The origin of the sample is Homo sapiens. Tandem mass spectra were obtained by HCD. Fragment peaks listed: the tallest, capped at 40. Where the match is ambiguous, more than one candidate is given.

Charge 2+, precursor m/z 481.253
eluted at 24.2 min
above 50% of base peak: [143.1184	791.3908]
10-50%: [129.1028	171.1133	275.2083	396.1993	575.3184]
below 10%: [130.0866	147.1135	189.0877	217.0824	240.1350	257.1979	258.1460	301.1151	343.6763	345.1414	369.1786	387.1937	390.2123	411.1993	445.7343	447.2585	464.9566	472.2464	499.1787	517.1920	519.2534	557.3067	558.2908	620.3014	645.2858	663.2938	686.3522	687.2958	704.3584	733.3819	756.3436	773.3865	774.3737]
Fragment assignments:
y1 +K: 147.11
y2 +K: 275.21
y4 +GD: 447.26
y5 +Q: 575.32
y6 +E: 704.36
y7 +S: 791.39
y7++: 396.20
y8++ +V: 445.73
b2 +AV: 171.11
b3 +S: 258.15
b7: 687.30
y1-H2O: 129.10
y1-NH3: 130.09
y2-H2O: 257.20
y5-H2O: 557.31
y5-NH3: 558.29
y6-H2O: 686.35
y6-H2O++: 343.68
y7-H2O: 773.39
b3-H2O: 240.14
b4-H2O: 369.18
a2: 143.12
parent-H2O++: 472.25
internal SE-CO: 189.09
internal SE: 217.08
internal QGD: 301.12
internal SEQ: 345.14
ID: AVSEQGDKK
Conf.: 99%
Mods: none
Intensity explained: 88%
Cleavages seen: 7 of 8
Source protein: Sodium/potassium-transporting ATPase subunit alpha-1 (ATP1A1, P05023)
Position in protein: 14-22
Species: Homo sapiens
Neutral mass: 960.491 Da